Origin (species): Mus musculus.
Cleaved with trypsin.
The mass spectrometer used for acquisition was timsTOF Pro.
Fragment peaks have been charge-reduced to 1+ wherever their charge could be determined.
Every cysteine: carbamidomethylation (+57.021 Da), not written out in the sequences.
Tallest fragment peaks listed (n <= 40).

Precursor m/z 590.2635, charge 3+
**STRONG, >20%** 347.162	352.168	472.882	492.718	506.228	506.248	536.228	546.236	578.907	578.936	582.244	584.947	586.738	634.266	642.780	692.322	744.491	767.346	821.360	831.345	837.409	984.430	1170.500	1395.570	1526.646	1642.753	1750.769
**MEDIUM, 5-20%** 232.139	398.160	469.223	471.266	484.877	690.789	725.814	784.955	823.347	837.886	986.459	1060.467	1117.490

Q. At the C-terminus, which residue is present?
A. R = arginine.

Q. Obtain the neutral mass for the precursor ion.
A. 1767.769 Da. Working: subtract the proton mass 1.00728 from the m/z, then multiply by 3.

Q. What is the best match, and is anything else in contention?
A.
#1 QIDQNWYEGEHHGR: confident

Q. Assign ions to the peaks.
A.
- y_2, 232.139
- y_3-NH3, 352.168
- y_8 2+, 492.718
- y_4, 506.248
- b_5-NH3, 582.244
- y_10-NH3 2+, 634.266
- y_10 2+, 642.780
- y_6, 692.322
- b_6-H2O, 767.346
- y_7, 821.360
- y_8, 984.430
- y_9, 1170.500
- y_11-NH3, 1395.570

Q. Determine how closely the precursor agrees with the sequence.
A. The expected m/z is 590.2644, making the error -1.5 ppm.

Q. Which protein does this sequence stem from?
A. Sorbin and SH3 domain-containing protein 1 (Sorbs1, Q62417), residues 1081 to 1094.

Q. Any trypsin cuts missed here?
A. None were missed.